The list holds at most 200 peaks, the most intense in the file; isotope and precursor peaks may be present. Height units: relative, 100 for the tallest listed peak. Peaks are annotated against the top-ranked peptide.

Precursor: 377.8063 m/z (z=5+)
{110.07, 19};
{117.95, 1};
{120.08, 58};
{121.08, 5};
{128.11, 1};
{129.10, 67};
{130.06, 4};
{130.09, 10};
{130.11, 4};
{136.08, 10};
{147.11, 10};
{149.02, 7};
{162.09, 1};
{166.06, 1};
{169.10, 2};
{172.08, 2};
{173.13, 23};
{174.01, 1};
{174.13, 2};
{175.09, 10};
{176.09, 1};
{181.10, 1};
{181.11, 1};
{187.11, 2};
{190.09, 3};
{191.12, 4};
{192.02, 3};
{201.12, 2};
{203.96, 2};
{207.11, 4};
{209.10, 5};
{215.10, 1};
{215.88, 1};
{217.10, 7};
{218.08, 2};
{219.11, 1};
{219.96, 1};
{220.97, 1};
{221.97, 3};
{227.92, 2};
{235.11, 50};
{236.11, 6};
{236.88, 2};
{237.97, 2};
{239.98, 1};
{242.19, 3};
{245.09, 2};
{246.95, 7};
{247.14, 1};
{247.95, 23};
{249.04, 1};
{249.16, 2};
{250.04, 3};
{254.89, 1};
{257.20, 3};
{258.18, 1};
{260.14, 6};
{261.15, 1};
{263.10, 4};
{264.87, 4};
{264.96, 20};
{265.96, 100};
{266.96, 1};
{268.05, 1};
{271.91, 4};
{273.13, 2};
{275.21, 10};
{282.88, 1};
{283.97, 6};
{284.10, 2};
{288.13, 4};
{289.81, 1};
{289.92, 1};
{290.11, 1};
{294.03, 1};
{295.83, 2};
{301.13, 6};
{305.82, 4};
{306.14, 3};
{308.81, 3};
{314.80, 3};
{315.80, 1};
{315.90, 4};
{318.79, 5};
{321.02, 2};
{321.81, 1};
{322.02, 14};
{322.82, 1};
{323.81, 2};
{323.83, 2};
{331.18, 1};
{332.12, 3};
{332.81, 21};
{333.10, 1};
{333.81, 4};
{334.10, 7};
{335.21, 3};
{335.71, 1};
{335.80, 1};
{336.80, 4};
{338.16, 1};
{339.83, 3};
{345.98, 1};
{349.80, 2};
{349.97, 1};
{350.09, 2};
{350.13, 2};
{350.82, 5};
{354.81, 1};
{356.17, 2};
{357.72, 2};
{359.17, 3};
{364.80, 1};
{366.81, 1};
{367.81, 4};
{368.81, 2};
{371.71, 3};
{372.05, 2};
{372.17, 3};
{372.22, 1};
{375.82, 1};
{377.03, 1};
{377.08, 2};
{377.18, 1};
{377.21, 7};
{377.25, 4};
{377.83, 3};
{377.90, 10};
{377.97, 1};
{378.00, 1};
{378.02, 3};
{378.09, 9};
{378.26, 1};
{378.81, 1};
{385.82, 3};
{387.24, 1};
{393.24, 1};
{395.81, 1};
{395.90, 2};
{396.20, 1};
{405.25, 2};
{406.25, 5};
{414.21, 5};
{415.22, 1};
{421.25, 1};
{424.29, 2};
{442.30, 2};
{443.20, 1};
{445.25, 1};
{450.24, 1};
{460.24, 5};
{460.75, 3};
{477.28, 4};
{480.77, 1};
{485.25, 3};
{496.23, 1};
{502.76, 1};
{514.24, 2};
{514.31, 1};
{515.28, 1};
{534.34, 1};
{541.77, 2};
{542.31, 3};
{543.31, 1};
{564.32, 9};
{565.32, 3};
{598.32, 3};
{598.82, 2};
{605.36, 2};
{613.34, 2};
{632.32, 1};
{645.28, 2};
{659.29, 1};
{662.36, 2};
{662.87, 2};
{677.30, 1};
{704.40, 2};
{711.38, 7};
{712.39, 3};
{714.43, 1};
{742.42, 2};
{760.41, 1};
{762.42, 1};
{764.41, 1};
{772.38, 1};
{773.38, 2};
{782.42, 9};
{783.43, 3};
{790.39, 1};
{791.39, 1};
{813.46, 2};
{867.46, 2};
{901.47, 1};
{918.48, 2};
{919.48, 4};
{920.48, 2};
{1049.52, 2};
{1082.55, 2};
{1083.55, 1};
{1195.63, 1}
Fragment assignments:
129.10	y1-H2O
120.08	Imm-F
110.07	Imm-H
130.09	y1-NH3
275.21	y2
147.11	y1
136.08	Imm-Y
782.42	y7
564.32	y5
711.38	y6
460.24	y8 2+
406.25	y3
121.08	Imm-F iso1
414.21	int(LYH)
919.48	y8
288.13	int(AFS-H2O)
130.11	y1-H2O iso1
477.28	y4
783.43	y7 iso1
542.31	int(KLYH)
306.14	int(AFS)
372.17	int(YHA)
598.32	y10 2+
332.12	int(DFS-H2O)
460.75	y8 2+ iso1
712.39	y6 iso1
485.25	int(LYHA)
257.20	y2-H2O
565.32	y5 iso1
442.30	int(SLKL)
350.13	int(DFS)
541.77	y9 2+
662.36	y11 2+
187.11	a2
1082.55	y9
662.87	y11 2+ iso1
598.82	y10 2+ iso1
920.48	y8 iso1
405.25	int(KLY)
356.17	int(HAF)
215.10	b2
762.42	y13 2+
1083.55	y9 iso1
543.31	int(KLYH) iso1
258.18	y2-NH3
415.22	int(LYH) iso1
377.18	int(AFSA)
1195.63	y10
901.47	y8-H2O
443.20	int(HAFS)
290.11	int(SAM)
764.41	y7-H2O
331.18	int(AMK)
Proposed peptides:
1. VDFSLKLYHAFSAMKK, probability 99%
Modified residues: none; Backbone bonds with an ion: 13 of 15; Organism: Homo sapiens; Measured neutral mass: 1883.995 Da; Residues whose order the peaks leave open: V1-D2, S4-L5

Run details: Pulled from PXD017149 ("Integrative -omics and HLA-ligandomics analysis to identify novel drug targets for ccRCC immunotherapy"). The sample under study is from Homo sapiens. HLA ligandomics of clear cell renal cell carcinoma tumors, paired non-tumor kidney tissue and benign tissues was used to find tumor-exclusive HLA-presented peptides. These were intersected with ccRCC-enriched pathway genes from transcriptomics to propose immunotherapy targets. The samples were not digested with a protease. Peptides were fragmented with HCD and the spectra were recorded on LTQ Orbitrap.